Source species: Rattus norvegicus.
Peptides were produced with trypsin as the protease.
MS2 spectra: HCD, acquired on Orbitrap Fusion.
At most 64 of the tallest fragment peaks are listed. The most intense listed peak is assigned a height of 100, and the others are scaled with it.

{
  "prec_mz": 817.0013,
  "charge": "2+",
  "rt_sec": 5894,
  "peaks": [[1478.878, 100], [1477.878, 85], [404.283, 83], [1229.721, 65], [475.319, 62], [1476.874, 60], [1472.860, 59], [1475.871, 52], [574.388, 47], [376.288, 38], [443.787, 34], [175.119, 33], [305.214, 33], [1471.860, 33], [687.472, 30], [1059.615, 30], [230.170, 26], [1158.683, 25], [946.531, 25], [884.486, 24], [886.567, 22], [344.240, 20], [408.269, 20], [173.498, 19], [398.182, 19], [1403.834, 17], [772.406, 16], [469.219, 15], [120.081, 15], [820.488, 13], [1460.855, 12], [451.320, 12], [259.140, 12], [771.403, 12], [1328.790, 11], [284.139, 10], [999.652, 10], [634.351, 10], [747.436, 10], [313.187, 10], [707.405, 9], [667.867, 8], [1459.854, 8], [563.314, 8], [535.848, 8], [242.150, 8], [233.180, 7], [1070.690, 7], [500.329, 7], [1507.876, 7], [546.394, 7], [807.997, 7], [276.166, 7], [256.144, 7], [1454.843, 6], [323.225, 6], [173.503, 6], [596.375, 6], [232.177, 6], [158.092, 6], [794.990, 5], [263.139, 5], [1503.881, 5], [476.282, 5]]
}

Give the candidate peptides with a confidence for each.
[TMTpro]-VAVLQALASTVTR
Match confidence: high, 99%

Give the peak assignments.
{"158.092": "y(1)-NH3", "175.119": "y(1)", "259.140": "y(2)-NH3", "276.166": "y(2)", "305.214": "cleaved tag", "313.187": "internal LQA", "376.288": "a(1)", "404.283": "b(1)", "475.319": "b(2)", "476.282": "y(4)", "546.394": "a(3)", "563.314": "y(5)", "574.388": "b(3)", "634.351": "y(6)", "687.472": "b(4)", "747.436": "y(7)", "807.997": "parent-H2O++", "886.567": "b(6)", "946.531": "y(9)", "999.652": "b(7)", "1059.615": "y(10)", "1070.690": "b(8)", "1158.683": "y(11)", "1229.721": "y(12)"}

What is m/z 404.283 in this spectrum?
The ion observed at m/z 404.283 is b(1). It represents the first residue (V), charge 1+.

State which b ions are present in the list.
b1, b2, b3, b4, b6, b7 and b8.

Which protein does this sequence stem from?
Small ribosomal subunit protein mS39 (Ptcd3, A0A8I6ANU2), residues 93 to 105.